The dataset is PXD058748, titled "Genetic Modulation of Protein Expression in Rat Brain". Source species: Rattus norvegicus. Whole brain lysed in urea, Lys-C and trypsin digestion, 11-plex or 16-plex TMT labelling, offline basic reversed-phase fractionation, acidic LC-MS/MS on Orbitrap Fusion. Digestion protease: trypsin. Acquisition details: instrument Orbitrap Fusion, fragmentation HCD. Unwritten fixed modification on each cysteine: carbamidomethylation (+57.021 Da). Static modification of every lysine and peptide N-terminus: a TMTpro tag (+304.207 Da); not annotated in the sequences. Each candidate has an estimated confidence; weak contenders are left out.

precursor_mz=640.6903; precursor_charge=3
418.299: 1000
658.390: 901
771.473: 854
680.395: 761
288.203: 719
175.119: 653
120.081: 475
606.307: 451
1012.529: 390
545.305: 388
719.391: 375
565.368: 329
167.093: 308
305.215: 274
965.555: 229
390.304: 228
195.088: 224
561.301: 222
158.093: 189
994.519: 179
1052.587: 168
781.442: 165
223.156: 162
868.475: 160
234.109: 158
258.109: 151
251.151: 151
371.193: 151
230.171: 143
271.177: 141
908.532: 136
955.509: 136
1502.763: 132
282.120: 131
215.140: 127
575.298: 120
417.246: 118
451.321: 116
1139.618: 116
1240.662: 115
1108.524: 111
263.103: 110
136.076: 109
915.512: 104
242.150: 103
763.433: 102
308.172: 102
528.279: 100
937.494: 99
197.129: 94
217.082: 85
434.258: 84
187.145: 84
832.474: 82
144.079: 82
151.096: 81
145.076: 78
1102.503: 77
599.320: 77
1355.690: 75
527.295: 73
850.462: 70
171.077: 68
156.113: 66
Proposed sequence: IFDTSSGHLIQELR, probability 0.99
Elemental formula: C79[13C]7H139N21[15N]2O26
Calculated monoisotopic mass: 1919.0437 Da
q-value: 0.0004
Neutral mass: 1919.049 Da
Stretches of unproven order: none
Peak labels:
418.299: 1000 b1
658.390: 901 y5
771.473: 854 y6
680.395: 761 b3
288.203: 719 y2
175.119: 653 y1
120.081: 475 Imm-F
606.307: 451 none
1012.529: 390 b7
545.305: 388 y4
719.391: 375 none
565.368: 329 b2
167.093: 308 internal GH-CO
305.215: 274 whole tag
965.555: 229 y8
390.304: 228 a1
195.088: 224 internal GH
561.301: 222 none
158.093: 189 y1-NH3
994.519: 179 b7-H2O
1052.587: 168 y9
781.442: 165 b4
223.156: 162 internal HL-CO
868.475: 160 b5
234.109: 158 none
258.109: 151 internal QE
251.151: 151 internal HL
371.193: 151 internal IQE
230.171: 143 none
271.177: 141 y2-NH3
908.532: 136 y7
955.509: 136 b6
1502.763: 132 y13
282.120: 131 internal SGH
215.140: 127 none
575.298: 120 b8^2
417.246: 118 y3
451.321: 116 none
1139.618: 116 y10
1240.662: 115 y11
1108.524: 111 none
263.103: 110 internal FD
136.076: 109 none
915.512: 104 none
242.150: 103 internal IQ
763.433: 102 b4-H2O
308.172: 102 internal GHL
528.279: 100 y4-NH3
937.494: 99 b6-H2O
197.129: 94 none
217.082: 85 internal DT
434.258: 84 none
187.145: 84 none
832.474: 82 none
144.079: 82 none
151.096: 81 none
145.076: 78 none
1102.503: 77 none
599.320: 77 none
1355.690: 75 y12
527.295: 73 y4-H2O
850.462: 70 b5-H2O
171.077: 68 none
156.113: 66 none